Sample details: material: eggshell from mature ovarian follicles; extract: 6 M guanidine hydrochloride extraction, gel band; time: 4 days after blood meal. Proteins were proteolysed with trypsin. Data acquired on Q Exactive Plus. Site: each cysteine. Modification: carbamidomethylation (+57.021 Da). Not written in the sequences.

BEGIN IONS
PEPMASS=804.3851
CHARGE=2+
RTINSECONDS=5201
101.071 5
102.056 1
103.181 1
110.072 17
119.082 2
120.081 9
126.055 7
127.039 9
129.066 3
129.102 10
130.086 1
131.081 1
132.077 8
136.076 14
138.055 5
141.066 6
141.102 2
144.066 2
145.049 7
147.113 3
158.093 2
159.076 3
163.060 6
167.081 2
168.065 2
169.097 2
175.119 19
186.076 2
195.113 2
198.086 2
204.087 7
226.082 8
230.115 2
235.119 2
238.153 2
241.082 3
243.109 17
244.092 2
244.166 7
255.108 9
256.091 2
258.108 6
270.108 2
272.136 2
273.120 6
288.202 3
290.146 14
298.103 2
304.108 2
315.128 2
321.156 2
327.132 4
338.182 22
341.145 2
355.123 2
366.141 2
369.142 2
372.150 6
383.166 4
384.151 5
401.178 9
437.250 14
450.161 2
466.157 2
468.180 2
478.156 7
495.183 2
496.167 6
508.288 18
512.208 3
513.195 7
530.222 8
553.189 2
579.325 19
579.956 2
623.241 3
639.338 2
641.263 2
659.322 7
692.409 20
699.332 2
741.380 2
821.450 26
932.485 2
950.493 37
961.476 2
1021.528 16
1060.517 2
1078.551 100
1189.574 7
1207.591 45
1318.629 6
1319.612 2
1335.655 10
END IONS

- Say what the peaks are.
  175.119: y1, 338.182: y2, 437.250: y3, 508.288: y4, 579.325: y5, 692.409: y6, 821.450: y7, 950.493: y8, 1021.528: y9, 1078.551: y10, 1207.591: y11, 1335.655: y12, 159.076: b2, 273.120: b3, 401.178: b4, 530.222: b5, 158.093: y1-NH3, 321.156: y2-NH3, 932.485: y8-H2O, 1189.574: y11-H2O, 1318.629: y12-NH3, 659.322: y12-H2O++, 141.066: b2-H2O, 255.108: b3-H2O, 256.091: b3-NH3, 383.166: b4-H2O, 384.151: b4-NH3, 512.208: b5-H2O, 513.195: b5-NH3, 131.081: a2, 129.066: internal GA, 230.115: internal QE-CO, 243.109: internal NQ, 258.108: internal QE, 315.128: internal QEG, 372.150: internal NQE, 101.071: imm(Q), 102.056: imm(E), 136.076: imm(Y)

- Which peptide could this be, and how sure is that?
  GTNQEGAEELAAVYR
Probability correct: 0.99
Lower-ranked matches: n/a

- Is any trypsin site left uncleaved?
  None were missed.

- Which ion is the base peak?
  m/z 1078.551 is identified as y10, representing the last 10 residues (GAEELAAVYR), charge 1+.

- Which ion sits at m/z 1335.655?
  The annotation at m/z 1335.655 is y12, which stands for the last 12 residues (QEGAEELAAVYR), charge 1+.

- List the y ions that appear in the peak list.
  y1, y2, y3, y4, y5, y6, y7, y8, y9, y10, y11 and y12.